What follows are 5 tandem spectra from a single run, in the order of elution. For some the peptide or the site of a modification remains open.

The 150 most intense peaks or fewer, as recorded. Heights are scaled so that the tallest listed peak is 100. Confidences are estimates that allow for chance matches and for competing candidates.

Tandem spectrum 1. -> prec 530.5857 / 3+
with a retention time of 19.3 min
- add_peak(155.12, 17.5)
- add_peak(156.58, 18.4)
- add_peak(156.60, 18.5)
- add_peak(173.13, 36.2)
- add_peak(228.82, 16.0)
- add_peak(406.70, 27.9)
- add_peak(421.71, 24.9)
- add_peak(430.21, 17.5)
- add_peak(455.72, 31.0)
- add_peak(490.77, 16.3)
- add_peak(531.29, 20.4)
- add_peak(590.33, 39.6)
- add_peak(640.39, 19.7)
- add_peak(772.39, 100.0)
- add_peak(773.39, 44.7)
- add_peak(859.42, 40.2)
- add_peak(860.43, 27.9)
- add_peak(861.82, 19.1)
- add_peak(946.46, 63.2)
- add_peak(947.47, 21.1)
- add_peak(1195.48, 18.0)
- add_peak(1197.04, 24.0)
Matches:
1. WNLETSSWPWAGR 70%
2. anything else 30%
Matched peaks:
421.71	y7-17^2
430.21	y7^2
772.39	y6
773.39	y6 13C
859.42	y7
860.43	y7 13C
946.46	y8

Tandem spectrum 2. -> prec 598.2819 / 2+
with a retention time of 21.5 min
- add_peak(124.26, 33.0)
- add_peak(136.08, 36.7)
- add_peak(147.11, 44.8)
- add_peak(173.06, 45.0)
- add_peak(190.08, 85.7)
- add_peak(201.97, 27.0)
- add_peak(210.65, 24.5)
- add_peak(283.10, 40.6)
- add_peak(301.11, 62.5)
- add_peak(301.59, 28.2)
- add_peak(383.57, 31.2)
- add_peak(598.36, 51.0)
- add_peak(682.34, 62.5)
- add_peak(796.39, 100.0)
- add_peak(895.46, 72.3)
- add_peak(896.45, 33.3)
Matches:
1. DGQVNSDSFVK 98%
Intensity explained: 55%
Matched peaks:
147.11	y1
173.06	b2
283.10	b3-18
301.11	b3
682.34	y6
796.39	y7
895.46	y8

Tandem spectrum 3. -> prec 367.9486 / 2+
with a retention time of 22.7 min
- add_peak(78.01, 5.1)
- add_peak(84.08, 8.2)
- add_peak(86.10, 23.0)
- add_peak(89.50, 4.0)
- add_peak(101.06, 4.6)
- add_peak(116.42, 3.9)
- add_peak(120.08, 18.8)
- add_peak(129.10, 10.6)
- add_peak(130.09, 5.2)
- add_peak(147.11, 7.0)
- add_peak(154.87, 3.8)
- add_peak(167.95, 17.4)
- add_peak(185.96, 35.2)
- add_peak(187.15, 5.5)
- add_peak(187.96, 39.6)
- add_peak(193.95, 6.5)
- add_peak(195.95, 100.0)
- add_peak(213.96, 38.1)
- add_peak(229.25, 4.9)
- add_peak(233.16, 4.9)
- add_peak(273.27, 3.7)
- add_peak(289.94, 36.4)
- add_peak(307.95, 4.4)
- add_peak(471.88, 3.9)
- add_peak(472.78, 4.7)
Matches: no peptide assigned

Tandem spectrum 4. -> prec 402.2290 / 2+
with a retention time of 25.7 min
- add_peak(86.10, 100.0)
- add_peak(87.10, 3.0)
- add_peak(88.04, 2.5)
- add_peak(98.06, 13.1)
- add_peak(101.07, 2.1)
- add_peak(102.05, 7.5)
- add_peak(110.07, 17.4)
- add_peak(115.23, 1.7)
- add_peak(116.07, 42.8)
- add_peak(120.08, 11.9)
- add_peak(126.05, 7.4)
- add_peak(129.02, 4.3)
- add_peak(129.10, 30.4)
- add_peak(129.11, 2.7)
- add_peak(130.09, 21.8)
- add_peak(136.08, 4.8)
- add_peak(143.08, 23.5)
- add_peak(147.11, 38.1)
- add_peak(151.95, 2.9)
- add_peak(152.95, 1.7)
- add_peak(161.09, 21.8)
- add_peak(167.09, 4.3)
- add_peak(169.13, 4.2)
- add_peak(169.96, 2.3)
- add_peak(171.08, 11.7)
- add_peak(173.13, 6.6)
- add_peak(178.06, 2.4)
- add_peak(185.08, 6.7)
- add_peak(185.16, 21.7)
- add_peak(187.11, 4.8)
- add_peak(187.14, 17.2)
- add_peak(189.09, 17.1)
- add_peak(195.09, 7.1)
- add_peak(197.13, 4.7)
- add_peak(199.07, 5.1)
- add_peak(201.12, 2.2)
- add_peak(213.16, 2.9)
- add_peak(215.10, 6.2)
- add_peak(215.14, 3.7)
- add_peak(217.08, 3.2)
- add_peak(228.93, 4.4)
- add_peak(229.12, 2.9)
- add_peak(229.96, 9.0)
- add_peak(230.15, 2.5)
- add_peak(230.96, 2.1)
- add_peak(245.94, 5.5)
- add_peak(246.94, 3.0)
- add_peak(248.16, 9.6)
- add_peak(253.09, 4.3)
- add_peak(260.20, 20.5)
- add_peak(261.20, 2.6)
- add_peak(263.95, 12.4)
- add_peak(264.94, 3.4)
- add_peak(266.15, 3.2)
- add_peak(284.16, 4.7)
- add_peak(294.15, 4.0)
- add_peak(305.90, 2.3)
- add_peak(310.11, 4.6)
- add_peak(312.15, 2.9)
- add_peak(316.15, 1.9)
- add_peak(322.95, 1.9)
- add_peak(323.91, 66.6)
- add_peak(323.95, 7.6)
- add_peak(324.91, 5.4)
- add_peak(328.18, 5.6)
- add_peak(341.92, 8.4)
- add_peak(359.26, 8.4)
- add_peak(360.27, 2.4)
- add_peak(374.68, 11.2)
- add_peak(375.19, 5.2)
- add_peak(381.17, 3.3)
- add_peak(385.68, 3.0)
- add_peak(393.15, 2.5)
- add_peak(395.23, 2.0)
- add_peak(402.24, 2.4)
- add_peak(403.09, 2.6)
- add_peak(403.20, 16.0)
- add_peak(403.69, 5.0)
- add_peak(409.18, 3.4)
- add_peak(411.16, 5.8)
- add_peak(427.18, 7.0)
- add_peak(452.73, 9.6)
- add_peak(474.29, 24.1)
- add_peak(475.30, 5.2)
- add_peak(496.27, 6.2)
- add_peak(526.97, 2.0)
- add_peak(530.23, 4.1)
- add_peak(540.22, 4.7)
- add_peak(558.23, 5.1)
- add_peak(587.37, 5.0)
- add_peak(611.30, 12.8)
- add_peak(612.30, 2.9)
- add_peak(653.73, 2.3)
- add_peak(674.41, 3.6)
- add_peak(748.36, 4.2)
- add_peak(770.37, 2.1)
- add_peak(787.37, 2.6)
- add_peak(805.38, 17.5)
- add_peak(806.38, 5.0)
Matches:
1. ESIDVLK 98%
Intensity explained: 35%
Matched peaks:
86.10	imm. L/I
87.10	imm. L/I 13C
88.04	imm. D
102.05	a1
129.10	y1-18
130.09	y1-17
147.11	y1
189.09	a2
199.07	b2-18
217.08	b2
260.20	y2
261.20	y2 13C
312.15	b3-18
316.15	SID internal
328.18	IDV internal
359.26	y3
427.18	b4-18
474.29	y4
475.30	y4 13C
587.37	y5
674.41	y6
Apparently also in the isolation window: STLVGHDTFTK (3+), giving y2 248.16, y3 395.23, y4 496.27, y5 611.30, y6 748.36, y7 805.38

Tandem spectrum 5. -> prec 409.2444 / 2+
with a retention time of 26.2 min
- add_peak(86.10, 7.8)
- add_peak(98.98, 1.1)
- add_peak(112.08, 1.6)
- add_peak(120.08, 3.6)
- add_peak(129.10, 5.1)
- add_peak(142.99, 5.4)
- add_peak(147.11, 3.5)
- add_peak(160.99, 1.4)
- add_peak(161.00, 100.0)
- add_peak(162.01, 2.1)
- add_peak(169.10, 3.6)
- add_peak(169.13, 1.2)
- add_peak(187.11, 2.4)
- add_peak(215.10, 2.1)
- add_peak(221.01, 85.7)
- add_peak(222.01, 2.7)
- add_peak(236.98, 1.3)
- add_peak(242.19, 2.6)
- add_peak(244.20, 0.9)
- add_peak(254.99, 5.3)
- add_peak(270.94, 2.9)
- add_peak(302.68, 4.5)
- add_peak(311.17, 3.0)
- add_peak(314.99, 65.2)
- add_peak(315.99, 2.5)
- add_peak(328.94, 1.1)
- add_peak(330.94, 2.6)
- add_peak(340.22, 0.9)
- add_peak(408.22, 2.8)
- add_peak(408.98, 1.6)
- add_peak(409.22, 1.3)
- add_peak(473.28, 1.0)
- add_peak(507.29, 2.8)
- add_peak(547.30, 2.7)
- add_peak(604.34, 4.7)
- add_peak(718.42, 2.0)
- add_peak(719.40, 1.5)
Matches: unidentified

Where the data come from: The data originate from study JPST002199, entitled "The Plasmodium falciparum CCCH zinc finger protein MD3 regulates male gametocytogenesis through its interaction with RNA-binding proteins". BioID proximity labelling in gametocytes, streptavidin enrichment of biotinylated proteins, then LC-MS/MS proteomics. Sample conditions: organism: Plasmodium falciparum. Proteins were subjected to digestion with trypsin. Method used for fragmentation: HCD.